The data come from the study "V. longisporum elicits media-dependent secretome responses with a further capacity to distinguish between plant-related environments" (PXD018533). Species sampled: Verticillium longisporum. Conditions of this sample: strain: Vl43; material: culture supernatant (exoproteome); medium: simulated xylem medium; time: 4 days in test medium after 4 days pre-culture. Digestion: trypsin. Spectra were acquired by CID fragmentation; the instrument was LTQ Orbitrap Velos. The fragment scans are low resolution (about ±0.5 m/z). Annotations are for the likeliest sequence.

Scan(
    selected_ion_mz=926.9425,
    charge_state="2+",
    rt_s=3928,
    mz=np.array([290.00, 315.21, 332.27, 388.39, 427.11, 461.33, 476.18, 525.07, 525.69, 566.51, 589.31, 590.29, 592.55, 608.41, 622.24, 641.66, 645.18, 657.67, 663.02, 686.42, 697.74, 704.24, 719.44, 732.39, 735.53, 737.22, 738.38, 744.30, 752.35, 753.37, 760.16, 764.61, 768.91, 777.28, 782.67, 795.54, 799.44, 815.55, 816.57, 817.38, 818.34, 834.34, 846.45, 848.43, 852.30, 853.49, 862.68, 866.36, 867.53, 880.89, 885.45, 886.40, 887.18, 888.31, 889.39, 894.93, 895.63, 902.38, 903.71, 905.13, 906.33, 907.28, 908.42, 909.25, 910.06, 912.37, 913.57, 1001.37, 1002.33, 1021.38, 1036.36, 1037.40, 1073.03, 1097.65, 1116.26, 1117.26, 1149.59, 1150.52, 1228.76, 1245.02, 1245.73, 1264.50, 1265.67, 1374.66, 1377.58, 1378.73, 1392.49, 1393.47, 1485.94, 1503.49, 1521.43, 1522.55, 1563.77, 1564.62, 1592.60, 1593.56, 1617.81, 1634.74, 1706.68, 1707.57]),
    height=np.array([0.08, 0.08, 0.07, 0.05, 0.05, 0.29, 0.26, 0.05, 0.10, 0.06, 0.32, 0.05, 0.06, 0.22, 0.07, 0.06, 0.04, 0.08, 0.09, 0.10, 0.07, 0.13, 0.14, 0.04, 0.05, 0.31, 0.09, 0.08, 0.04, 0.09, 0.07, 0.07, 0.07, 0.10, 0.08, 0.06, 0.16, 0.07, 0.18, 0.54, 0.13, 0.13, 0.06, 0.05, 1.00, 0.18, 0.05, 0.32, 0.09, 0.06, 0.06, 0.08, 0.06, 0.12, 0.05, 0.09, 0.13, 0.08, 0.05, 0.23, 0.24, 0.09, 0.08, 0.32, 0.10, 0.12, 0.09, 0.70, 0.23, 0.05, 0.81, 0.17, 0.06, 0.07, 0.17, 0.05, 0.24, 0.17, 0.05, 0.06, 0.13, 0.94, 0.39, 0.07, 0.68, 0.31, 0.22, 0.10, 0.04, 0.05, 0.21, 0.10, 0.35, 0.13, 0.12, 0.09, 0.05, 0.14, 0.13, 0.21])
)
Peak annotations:
m/z 332.27: y3+ +ANK
m/z 461.33: y4+ +E
m/z 608.41: y5+ +F
m/z 737.22: y6+ +E
m/z 852.30: y7+ +D
m/z 1036.36: y9+ +IA
m/z 1149.59: y10+ +L
m/z 1264.50: y11+ +D
m/z 1377.58: y12+ +L
m/z 1563.77: y13+ +W
m/z 1634.74: y14+ +A
m/z 290.00: b3+ +M[+15.9949]AA
m/z 476.18: b4+ +W
m/z 589.31: b5+ +L
m/z 704.24: b6+ +D
m/z 817.38: b7+ +L
m/z 1001.37: b9+ +IA
m/z 1116.26: b10+ +D
m/z 1245.73: b11+ +E
m/z 1392.49: b12+ +F
m/z 1521.43: b13+ +E
m/z 1592.60: b14+ +A
m/z 1706.68: b15+ +N
m/z 315.21: y3-NH3+
m/z 834.34: y7-H2O+
m/z 906.33: y8-NH3+
m/z 1617.81: y14-NH3+
m/z 686.42: b6-H2O+
m/z 799.44: b7-H2O+
m/z 912.37: b8-H2O+
m/z 1374.66: b12-H2O+
m/z 1503.49: b13-H2O+
m/z 902.38: a8+
m/z 738.38: y6+ 13C
m/z 818.34: b7+ 13C
m/z 853.49: y7+ 13C
m/z 907.28: y8-NH3+ 13C
m/z 1002.33: b9+ 13C
m/z 1037.40: y9+ 13C
m/z 1117.26: b10+ 13C
m/z 1150.52: y10+ 13C
m/z 1265.67: y11+ 13C
m/z 1378.73: y12+ 13C
m/z 1393.47: b12+ 13C
m/z 1522.55: b13+ 13C
m/z 1564.62: y13+ 13C
m/z 1593.56: b14+ 13C
Top candidate: M[+15.9949]AAWLDLIADEFEANK (confident)
PTMs: oxidation on M1
Formula: C83H125N19O27S
Error: -0.5 ppm
Intensity explained: 71%
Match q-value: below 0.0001
Neutral mass: 1851.870 Da
Order not fixed by the main ion series: M1-A2, I8-A9